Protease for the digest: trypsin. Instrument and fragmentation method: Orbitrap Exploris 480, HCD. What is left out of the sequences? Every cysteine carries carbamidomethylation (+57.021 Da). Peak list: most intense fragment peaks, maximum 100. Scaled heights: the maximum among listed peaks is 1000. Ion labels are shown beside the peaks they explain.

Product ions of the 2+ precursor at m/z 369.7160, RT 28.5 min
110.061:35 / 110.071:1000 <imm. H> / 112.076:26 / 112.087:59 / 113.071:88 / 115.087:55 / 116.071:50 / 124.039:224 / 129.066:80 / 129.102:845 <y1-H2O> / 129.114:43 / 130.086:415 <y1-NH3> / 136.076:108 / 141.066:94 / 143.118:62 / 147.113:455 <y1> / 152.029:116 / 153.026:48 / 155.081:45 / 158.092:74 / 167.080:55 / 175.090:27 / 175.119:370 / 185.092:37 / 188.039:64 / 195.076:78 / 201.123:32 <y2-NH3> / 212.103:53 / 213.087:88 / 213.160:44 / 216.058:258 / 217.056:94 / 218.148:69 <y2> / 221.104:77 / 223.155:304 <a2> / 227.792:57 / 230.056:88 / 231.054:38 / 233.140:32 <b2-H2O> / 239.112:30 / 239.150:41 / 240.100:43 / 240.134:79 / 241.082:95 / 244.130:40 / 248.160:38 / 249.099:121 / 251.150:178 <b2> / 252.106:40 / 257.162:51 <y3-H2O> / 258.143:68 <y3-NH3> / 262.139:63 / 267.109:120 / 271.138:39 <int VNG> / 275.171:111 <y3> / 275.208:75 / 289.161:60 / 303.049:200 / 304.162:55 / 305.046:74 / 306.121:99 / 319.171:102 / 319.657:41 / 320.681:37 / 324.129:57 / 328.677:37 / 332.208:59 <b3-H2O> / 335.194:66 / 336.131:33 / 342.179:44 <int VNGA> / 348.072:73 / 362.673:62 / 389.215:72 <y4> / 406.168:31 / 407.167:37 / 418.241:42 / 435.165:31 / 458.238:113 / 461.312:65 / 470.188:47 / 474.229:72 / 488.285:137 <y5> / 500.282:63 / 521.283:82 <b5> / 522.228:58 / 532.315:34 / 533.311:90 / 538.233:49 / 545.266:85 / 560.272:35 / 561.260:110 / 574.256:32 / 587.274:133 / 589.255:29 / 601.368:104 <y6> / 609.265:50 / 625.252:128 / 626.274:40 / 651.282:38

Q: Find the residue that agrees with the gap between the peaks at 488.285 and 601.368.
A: The gap is 113.083, which matches leucine or isoleucine (L/I), residue mass 113.084.

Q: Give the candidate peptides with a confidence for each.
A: HIVNGAK, 99%